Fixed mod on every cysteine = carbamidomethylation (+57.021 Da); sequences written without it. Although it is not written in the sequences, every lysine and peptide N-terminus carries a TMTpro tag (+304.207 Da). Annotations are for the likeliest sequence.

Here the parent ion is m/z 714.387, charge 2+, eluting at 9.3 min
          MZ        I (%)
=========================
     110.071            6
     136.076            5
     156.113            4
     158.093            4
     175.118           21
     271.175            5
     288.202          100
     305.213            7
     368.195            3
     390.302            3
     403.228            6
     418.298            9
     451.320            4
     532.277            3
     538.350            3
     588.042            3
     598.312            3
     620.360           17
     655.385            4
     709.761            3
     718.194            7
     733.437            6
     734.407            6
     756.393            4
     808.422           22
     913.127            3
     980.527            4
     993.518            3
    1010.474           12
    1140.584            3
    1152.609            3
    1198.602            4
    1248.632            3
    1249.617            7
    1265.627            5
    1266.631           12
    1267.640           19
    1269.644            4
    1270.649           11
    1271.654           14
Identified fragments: y1 +R 175.118; y2 +L 288.202; y3 +D 403.228; y4 +E 532.277; y6 +LY 808.422; y8 +SD 1010.474; b1 +I 418.298; b3 +SD 620.360; b4 +L 733.437; b7 +YED 1140.584; y1-NH3 158.093; y2-NH3 271.175; a1 390.302; immonium Y 136.076; intact tag 305.213
Peptide: ISDLYEDLR - confident
PTMs: only the fixed ones; Molecular formula: C57[13C]7H103N13[15N]2O21; Calculated monoisotopic mass: 1426.7628 Da; Matched intensity: 61%; Backbone bonds with an ion: 7 of 8; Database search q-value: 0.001; Protein: Plectin (PLEC, Q15149); Protein's organism: Homo sapiens; Measured neutral mass: 1426.759 Da; Termini: one end was not made by the enzyme

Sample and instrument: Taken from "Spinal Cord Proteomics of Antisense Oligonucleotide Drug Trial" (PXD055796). The material is from Homo sapiens. Recorded for this sample: run type: fraction series; material: spinal cord tissue; extract: high-pH reversed-phase peptide fraction; fraction: 58. The enzyme used for digestion was trypsin. Acquisition details: instrument Orbitrap Astral, fragmentation HCD.